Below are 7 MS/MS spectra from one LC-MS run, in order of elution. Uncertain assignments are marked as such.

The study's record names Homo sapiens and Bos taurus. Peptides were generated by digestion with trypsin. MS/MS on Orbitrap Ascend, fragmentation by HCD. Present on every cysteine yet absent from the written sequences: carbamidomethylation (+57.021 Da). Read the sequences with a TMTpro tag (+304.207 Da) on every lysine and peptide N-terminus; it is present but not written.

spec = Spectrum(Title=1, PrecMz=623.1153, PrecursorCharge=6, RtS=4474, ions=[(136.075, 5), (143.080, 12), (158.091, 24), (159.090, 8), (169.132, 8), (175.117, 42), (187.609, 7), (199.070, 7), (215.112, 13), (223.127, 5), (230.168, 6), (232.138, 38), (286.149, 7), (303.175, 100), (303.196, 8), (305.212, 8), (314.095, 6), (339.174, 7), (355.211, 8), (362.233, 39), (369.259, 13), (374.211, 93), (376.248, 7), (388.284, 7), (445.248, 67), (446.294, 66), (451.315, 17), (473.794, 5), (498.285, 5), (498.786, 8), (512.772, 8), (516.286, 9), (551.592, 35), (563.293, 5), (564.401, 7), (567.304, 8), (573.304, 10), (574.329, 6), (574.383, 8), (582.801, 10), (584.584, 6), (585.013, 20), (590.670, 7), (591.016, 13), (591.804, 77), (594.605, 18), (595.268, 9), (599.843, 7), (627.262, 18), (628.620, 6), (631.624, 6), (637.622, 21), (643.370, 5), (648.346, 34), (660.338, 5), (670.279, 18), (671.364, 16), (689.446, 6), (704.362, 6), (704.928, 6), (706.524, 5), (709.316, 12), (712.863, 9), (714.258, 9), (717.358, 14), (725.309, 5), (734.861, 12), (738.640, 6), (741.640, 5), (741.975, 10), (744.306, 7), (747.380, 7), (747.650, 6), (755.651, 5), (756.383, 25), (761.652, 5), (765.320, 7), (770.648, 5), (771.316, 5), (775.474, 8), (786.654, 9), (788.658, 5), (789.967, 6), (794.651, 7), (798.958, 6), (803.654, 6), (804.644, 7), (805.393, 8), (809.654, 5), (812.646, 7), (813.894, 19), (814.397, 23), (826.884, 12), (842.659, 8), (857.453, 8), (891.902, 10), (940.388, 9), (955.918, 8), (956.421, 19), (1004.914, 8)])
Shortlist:
#1 AVQQHQHGY(+79.97)DSDEEVDSELGTWEHQLRR - tentative
#2 AVQQHQHGYDS(+79.97)DEEVDSELGTWEHQLRR - tentative
Species: Homo sapiens
Explained peaks, taking the likeliest candidate: 136.075 -> imm. Y, 158.091 -> y1-NH3, 159.090 -> imm. W, 175.117 -> y1, 305.212 -> intact tag, 355.211 -> y5(2+), 376.248 -> b1, 512.772 -> y7(2+), 563.293 -> y8(2+), 567.304 -> b7(2+), 582.801 -> y9-H2O(2+), 591.804 -> y9(2+), 627.262 -> b13(3+), 648.346 -> y10(2+), 670.279 -> b14(3+), 712.863 -> y11(2+), 741.640 -> b16(3+), 741.975 -> b16(3+) isotope, 747.380 -> y12-H2O(2+), 756.383 -> y12(2+), 770.648 -> b17(3+), 813.894 -> y13(2+), 814.397 -> y13(2+) isotope, 940.388 -> b13(2+), 1004.914 -> b14(2+)

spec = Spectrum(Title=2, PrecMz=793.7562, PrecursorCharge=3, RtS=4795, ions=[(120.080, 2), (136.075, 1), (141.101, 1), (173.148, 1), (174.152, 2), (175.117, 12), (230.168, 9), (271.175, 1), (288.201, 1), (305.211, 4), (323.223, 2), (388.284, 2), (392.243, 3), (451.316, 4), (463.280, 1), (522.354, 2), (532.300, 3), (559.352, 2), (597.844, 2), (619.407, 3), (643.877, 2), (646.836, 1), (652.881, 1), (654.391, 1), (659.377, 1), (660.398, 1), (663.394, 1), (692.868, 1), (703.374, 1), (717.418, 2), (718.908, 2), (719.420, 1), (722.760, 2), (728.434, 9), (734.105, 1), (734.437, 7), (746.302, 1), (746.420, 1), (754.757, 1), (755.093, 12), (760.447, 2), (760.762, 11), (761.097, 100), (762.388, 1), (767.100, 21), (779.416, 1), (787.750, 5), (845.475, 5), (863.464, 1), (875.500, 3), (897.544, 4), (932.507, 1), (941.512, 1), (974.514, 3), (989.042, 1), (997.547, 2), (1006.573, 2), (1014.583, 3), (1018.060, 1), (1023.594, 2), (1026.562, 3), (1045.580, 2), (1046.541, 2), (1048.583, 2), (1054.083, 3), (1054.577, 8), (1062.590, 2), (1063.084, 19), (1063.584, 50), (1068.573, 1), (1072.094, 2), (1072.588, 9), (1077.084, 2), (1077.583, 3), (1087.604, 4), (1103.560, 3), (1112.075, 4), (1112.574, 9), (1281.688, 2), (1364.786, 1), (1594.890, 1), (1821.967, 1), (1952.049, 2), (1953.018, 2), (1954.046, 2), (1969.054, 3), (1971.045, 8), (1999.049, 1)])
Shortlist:
#1 SAS(+79.97)TEKLEQGTSALIR - fairly confident
Bond coverage: 12 of 15; Species: Homo sapiens
Explained peaks: 175.117 -> y1, 271.175 -> y2-NH3, 288.201 -> y2, 305.211 -> intact tag, 392.243 -> b1, 463.280 -> b2, 532.300 -> b3-H3PO4, 559.352 -> y5, 597.844 -> b6-H3PO4(2+), 646.836 -> b6(2+), 654.391 -> b7-H3PO4(2+), 660.398 -> y6, 663.394 -> int. TEK, 703.374 -> b7(2+), 717.418 -> y7, 718.908 -> b8-H3PO4(2+), 760.447 -> y11(2+), 761.097 -> prec-H3PO4(3+), 762.388 -> b5-H3PO4, 787.750 -> prec-H2O(3+), 845.475 -> y8, 875.500 -> y13(2+), 974.514 -> y9, 997.547 -> b14-H3PO4(2+), 1046.541 -> b14(2+), 1054.083 -> b15-H3PO4(2+), 1087.604 -> y10

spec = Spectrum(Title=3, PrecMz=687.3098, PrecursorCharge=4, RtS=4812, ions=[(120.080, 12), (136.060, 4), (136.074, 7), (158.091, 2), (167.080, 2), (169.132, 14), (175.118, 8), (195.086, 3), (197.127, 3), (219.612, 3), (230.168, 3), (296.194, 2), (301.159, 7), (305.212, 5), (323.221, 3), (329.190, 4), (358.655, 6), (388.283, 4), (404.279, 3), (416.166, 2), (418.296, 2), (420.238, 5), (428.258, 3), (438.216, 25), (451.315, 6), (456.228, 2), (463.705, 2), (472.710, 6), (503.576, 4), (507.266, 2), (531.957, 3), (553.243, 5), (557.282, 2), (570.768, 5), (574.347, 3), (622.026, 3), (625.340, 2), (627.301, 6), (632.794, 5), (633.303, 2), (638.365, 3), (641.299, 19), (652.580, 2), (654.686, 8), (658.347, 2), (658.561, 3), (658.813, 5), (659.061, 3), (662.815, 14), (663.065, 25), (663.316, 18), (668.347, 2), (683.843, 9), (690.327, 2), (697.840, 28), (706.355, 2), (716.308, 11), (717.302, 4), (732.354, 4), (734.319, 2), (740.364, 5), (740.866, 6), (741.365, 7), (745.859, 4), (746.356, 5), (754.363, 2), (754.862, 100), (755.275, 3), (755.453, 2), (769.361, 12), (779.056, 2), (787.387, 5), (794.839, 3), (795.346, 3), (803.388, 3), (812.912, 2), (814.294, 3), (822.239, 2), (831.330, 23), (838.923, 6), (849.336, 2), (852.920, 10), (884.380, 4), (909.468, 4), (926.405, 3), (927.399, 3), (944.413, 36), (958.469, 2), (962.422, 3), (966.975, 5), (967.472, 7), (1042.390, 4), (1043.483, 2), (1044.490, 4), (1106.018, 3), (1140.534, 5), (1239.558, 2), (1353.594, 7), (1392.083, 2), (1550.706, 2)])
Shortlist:
#1 DSFDDRGPSLNPVLDYDHGS(+79.97)R - confident
Bond coverage: 13 of 20
Explained peaks: 120.080 -> imm. F, 136.074 -> imm. Y, 158.091 -> y1-NH3, 169.132 -> int. PV-CO, 175.118 -> y1, 195.086 -> int. HG, 197.127 -> int. PV, 219.612 -> y4-H3PO4(2+), 301.159 -> y3-H3PO4, 305.212 -> intact tag, 358.655 -> y6-H3PO4(2+), 416.166 -> y7-H3PO4(2+), 420.238 -> b1, 438.216 -> y4-H3PO4, 472.710 -> y8-H3PO4(2+), 507.266 -> b2, 553.243 -> y5-H3PO4, 570.768 -> y10-H3PO4(2+), 641.299 -> b9(2+), 662.815 -> prec-H3PO4(4+), 663.065 -> prec-H3PO4(4+) isotope, 663.316 -> prec-H3PO4(4+) 2nd isotope, 697.840 -> b10(2+), 716.308 -> y6-H3PO4, 741.365 -> a4, 745.859 -> b11-H2O(2+), 746.356 -> b11-H2O(2+) isotope, 754.862 -> b11(2+), 769.361 -> b4, 803.388 -> b12(2+), 831.330 -> y7-H3PO4, 852.920 -> b13(2+), 884.380 -> b5, 909.468 -> b14(2+), 944.413 -> y8-H3PO4, 958.469 -> b15-NH3(2+), 966.975 -> b15(2+), 967.472 -> b15(2+) isotope, 1042.390 -> y8, 1043.483 -> y9-H3PO4, 1106.018 -> b17(2+), 1140.534 -> y10-H3PO4

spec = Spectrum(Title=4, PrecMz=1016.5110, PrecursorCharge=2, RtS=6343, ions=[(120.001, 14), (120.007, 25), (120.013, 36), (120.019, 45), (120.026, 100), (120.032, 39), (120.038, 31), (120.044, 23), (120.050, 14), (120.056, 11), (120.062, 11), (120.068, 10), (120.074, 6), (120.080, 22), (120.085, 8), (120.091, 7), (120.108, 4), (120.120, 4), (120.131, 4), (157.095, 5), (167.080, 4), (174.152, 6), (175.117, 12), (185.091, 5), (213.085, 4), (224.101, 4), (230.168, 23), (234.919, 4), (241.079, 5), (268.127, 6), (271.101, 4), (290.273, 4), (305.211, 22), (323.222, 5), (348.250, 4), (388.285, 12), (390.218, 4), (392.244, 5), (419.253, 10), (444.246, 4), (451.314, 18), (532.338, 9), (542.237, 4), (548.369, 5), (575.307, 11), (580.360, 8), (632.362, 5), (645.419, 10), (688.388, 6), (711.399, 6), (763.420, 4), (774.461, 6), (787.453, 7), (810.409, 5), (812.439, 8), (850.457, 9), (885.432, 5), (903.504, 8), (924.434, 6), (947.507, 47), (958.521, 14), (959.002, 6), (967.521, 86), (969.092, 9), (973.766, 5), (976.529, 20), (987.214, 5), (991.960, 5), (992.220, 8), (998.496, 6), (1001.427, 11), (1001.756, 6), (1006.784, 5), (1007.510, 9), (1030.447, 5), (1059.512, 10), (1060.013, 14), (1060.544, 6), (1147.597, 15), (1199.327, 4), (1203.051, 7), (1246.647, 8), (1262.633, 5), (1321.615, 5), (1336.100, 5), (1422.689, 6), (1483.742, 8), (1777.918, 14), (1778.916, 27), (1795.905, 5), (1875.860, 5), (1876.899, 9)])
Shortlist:
#1 SNS(+79.97)LVSTFTMEK - fairly confident
Bond coverage: 8 of 11; Species: Homo sapiens
Explained peaks: 120.080 -> imm. F, 305.211 -> intact tag, 392.244 -> b1, 451.314 -> y1, 575.307 -> b3-H3PO4, 580.360 -> y2, 688.388 -> b4-H3PO4, 711.399 -> y3, 787.453 -> b5-H3PO4, 812.439 -> y4, 885.432 -> b5, 967.521 -> prec-H3PO4(2+), 1007.510 -> prec-H2O(2+), 1060.544 -> y6, 1147.597 -> y7, 1246.647 -> y8, 1321.615 -> b9, 1483.742 -> b11-H3PO4

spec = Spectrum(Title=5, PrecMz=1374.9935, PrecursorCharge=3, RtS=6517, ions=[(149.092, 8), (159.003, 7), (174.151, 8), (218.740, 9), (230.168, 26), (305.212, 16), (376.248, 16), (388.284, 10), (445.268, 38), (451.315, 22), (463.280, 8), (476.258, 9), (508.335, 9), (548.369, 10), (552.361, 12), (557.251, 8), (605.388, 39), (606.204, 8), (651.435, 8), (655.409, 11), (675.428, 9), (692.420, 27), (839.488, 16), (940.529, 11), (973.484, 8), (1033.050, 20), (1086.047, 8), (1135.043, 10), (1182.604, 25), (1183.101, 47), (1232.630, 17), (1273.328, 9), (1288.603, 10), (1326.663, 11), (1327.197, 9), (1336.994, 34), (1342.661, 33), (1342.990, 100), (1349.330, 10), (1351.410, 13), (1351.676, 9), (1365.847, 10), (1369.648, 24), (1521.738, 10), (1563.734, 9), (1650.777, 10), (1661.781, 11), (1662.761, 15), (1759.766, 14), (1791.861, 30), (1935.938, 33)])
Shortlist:
#1 AS(+79.97)PITNDGEDEFVPSDGLDKDEYTFSPGK - leaning
#2 ASPIT(+79.97)NDGEDEFVPSDGLDKDEYTFSPGK - doubtful
Species: Homo sapiens
Explained peaks, taking the likeliest candidate: 305.212 -> intact tag, 376.248 -> b1, 445.268 -> b2-H3PO4, 451.315 -> y1, 508.335 -> y2, 605.388 -> y3, 655.409 -> b4-H3PO4, 692.420 -> y4, 839.488 -> y5, 940.529 -> y6, 1033.050 -> y13(2+), 1182.604 -> y16(2+), 1183.101 -> y16(2+) isotope, 1232.630 -> y8, 1661.781 -> b13-H3PO4, 1759.766 -> b13

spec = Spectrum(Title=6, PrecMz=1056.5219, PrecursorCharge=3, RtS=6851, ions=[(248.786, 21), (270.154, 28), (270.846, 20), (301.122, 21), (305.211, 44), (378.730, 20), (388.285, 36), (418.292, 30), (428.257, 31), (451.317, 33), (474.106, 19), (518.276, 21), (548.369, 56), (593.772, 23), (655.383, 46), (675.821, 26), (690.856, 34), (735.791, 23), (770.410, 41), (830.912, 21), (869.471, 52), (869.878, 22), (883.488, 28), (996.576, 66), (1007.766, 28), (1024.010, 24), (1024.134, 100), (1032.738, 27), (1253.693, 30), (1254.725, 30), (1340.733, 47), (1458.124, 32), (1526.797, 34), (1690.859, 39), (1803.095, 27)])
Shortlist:
#1 LHSSAS(+79.97)PSAQQYDASSAVLLDNLPGVR - tentative
#2 LHS(+79.97)SASPSAQQYDASSAVLLDNLPGVR - doubtful
#3 LHSS(+79.97)ASPSAQQYDASSAVLLDNLPGVR - doubtful
Species: Homo sapiens
Explained peaks, taking the likeliest candidate: 305.211 -> intact tag, 418.292 -> b1, 428.257 -> y4, 655.383 -> y6, 675.821 -> b10(2+), 690.856 -> b11-H3PO4(2+), 770.410 -> y7, 869.471 -> b6-H3PO4, 869.878 -> b13-H2O(2+), 883.488 -> y8, 996.576 -> y9, 1253.693 -> y12, 1340.733 -> y13, 1526.797 -> y15

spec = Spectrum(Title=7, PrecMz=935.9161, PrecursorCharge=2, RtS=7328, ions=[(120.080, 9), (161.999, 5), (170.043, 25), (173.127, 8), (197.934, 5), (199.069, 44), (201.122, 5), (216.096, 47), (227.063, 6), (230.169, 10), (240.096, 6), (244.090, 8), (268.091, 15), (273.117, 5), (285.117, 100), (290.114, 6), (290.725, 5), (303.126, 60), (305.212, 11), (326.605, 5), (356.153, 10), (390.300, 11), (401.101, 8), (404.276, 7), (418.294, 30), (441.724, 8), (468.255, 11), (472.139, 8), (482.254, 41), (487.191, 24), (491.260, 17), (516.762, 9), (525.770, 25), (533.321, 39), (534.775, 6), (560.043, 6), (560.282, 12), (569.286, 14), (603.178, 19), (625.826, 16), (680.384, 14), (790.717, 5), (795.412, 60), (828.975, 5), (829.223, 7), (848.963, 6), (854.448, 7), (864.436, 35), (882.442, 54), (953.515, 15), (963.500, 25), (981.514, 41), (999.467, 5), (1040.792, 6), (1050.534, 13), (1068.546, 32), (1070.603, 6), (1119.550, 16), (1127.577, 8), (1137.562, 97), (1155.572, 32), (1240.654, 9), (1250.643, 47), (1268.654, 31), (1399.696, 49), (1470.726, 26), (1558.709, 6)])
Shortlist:
#1 IDFDSVSSIMASS(+79.97)Q - confident
Bond coverage: 11 of 13
Explained peaks: 120.080 -> imm. F, 173.127 -> int. SI-CO, 201.122 -> int. SI, 216.096 -> y2-H3PO4, 290.114 -> int. MAS, 303.126 -> y3-H3PO4, 305.212 -> intact tag, 390.300 -> a1, 401.101 -> y3, 418.294 -> b1, 472.139 -> y4, 533.321 -> b2, 603.178 -> y5, 680.384 -> b3, 795.412 -> b4, 854.448 -> a5, 864.436 -> b5-H2O, 882.442 -> b5, 953.515 -> a6, 963.500 -> b6-H2O, 981.514 -> b6, 1050.534 -> b7-H2O, 1068.546 -> b7, 1127.577 -> a8, 1137.562 -> b8-H2O, 1155.572 -> b8, 1240.654 -> a9, 1250.643 -> b9-H2O, 1268.654 -> b9, 1399.696 -> b10, 1470.726 -> b11